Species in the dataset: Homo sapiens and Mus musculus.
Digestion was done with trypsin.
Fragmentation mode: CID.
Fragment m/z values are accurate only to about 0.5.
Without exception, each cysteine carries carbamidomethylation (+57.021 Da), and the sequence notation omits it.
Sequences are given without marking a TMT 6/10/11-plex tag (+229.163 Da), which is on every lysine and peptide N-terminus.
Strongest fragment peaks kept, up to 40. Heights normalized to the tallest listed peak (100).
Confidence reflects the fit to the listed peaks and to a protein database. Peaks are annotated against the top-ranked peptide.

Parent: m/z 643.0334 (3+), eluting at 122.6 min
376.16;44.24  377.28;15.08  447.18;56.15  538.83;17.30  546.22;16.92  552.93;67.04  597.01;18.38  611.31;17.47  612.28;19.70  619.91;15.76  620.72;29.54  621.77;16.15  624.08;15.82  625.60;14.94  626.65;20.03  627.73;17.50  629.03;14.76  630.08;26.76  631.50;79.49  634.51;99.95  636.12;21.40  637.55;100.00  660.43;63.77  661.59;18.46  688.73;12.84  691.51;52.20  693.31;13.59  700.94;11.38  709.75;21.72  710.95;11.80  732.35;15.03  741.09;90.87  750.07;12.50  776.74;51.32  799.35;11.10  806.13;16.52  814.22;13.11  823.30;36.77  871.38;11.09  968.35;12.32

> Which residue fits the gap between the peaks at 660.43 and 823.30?
The gap equals 162.87 and corresponds to tyrosine (Y), which has a residue mass of 163.06.

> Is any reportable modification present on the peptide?
Negative.

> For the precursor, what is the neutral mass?
Neutral mass: 1926.078 Da; formula: (m/z − 1.00728) × 3.

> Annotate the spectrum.
| m/z | ion |
|---|---|
| 376.16 | y1 |
| 377.28 | y1 iso1 |
| 447.18 | y2 |
| 546.22 | y3 |
| 552.93 | b7^2 |
| 634.51 | b8^2 |
| 660.43 | y4 |
| 661.59 | y4 iso1 |
| 691.51 | b9^2 |
| 741.09 | b10^2 |
| 776.74 | b11^2 |
| 823.30 | y5 |

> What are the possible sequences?
FYTVINHYNVAK
Confidence: firm
Other possibilities: none in contention

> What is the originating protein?
Neuronal vesicle trafficking-associated protein 1 (Nsg1, Q62092, Mus musculus), residues 143 to 154.

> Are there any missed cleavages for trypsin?
Missed sites: 0.

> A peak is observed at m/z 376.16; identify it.
m/z 376.16 represents y1, namely the last residue (K), charge 1+.

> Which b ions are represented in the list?
b7, b8, b9, b10 and b11.